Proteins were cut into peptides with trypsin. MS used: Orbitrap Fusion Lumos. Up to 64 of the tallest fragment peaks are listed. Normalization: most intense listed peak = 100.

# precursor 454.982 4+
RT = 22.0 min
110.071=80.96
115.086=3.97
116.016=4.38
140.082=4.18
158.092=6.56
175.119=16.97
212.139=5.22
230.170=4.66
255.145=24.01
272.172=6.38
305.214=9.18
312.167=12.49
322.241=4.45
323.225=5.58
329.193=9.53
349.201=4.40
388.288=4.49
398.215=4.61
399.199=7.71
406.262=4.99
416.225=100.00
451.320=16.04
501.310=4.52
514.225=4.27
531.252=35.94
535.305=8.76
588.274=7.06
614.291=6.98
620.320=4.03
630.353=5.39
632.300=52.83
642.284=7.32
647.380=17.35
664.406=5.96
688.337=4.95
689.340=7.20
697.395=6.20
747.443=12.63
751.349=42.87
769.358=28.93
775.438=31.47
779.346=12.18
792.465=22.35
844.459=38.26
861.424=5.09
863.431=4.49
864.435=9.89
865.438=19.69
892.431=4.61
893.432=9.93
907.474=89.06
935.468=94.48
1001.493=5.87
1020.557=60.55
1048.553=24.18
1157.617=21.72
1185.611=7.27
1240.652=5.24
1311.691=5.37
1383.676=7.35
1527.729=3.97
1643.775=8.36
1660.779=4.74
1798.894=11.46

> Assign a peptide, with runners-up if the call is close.
(+304.21)-RGEQC(+57.02)IHTDSGPR (near certain)

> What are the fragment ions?
416.23 = y4; 935.47 = b5; 907.47 = a5; 110.07 = immonium H; 1020.56 = a6; 632.30 = y6; 751.35 = y7-18; 531.25 = y5; 775.44 = b4; 769.36 = y7; 1048.55 = b6; 255.15 = y2-17; 1157.62 = a7; 647.38 = b3; 175.12 = y1; 747.44 = a4; 312.17 = y3-17; 864.44 = y8-18; 329.19 = y3; 305.21 = whole tag; 399.20 = y4-17; 1383.68 = b9-18; 1185.61 = b7; 614.29 = y6-18; 158.09 = y1-17; 272.17 = y2; 630.35 = b3-17; 398.22 = y4-18; 501.31 = b2-17; 514.23 = y5-17; 1527.73 = b11-18

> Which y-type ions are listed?
y1, y2, y3, y4, y5, y6 and y7.

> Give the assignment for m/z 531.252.
It is y5 at m/z 531.252: the last 5 residues (DSGPR), charge 1+.

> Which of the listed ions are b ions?
b3, b4, b5, b6 and b7.